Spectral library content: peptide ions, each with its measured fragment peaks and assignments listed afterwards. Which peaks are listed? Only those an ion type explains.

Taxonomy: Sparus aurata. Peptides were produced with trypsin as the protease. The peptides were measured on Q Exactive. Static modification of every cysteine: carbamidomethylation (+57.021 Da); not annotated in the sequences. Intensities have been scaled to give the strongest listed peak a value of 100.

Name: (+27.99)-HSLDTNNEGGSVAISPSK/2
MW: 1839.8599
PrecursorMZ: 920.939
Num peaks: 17
166.061 16 b(1)
185.093 19 SP internal
234.145 25 y(2)
253.094 46 b(2)
331.198 83 y(3)
400.220 17 y(4)-H2O
418.230 100 y(4)
481.206 37 b(4)
564.239 17 b(5)-H2O
602.348 24 y(6)
902.489 22 y(10)
911.928 19 p-H2O++
939.382 21 b(8)
1031.538 20 y(11)
1145.586 32 y(12)
1221.519 21 b(12)-H2O
1360.683 21 y(14)
Est. probability: 0.85

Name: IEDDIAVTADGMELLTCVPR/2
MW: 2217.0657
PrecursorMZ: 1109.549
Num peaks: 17
175.119 18 y(1)
215.139 16 a(2)
229.117 10 DI internal
243.133 17 b(2)
272.171 40 y(2)
300.156 13 DIA internal
360.103 25 EDD internal
415.182 12 DDIA internal
473.188 51 b(4)
632.316 39 y(5)
745.402 20 y(6)
1175.586 46 y(10)
1290.616 54 y(11)
1361.654 48 y(12)
1462.699 100 y(13)
1561.764 43 y(14)
1632.800 61 y(15)
Est. probability: 0.90